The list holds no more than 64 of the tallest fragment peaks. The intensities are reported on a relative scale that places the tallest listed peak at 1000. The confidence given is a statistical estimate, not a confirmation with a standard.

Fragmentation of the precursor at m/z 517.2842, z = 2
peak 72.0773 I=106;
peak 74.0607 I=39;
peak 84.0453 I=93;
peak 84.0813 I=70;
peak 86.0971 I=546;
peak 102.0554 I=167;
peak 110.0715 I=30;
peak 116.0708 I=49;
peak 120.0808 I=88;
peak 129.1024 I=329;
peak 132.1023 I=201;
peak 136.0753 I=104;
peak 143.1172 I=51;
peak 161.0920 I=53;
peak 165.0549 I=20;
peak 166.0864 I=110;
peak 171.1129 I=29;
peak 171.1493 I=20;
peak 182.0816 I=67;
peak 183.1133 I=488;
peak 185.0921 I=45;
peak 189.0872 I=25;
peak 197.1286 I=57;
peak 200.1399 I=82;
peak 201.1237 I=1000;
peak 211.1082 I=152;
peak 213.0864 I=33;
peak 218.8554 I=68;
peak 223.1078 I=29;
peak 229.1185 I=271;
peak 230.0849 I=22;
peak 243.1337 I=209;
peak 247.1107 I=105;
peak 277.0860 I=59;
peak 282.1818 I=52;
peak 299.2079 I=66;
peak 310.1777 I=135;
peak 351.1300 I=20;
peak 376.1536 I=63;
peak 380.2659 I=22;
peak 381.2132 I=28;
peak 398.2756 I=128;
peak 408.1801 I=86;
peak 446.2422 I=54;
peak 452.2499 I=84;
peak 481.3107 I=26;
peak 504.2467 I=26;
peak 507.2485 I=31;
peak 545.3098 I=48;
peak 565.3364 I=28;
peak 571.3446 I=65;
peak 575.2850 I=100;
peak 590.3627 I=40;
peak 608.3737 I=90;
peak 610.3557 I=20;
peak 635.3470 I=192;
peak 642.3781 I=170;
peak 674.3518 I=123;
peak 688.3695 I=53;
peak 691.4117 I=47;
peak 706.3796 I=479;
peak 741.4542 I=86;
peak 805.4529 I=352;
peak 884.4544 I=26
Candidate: EVVAKVM[Oxidation]EL (almost certain)
Monoisotopic mass: 1032.5525 Da
Mass error: +1.3 ppm
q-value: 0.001
Protein match: Exportin-6 (XPO6, Q96QU8)
Species: Homo sapiens
Order not fixed by the main ion series: E1-V2, M7-E8
Annotation:
y1	132.1023
y3	408.1801
y4	507.2485
y5	635.3470
y6	706.3796
y7	805.4529
b2	229.1185
y2-H2O	243.1337
y5-CH4SO	571.3446
y6-CH4SO	642.3781
y6-H2O	688.3695
y7-CH4SO	741.4542
b2-H2O	211.1082
b3-H2O	310.1777
b4-H2O	381.2132
b6-H2O	608.3737
b8-H2O	884.4544
a1	102.0554
a2	201.1237
internal VA-CO	143.1172
internal VA	171.1129
internal AK	200.1399
internal VM[Oxidation]	247.1107
internal M[Oxidation]E	277.0860
internal VAK	299.2079
internal VM[Oxidation]E	376.1536
internal VVAK	398.2756
internal AKVM[Oxidation]	446.2422
internal KVM[Oxidation]E	504.2467
E-H2O immonium	84.0453
K-NH3 immonium	84.0813
L/I immonium	86.0971

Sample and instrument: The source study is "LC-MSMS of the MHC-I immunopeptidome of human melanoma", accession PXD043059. The sample was prepared from Homo sapiens. Sample details: extract: MHC class I immunoprecipitated peptides. Note that the peptides were measured with no protease digestion. Measured on orbitrap.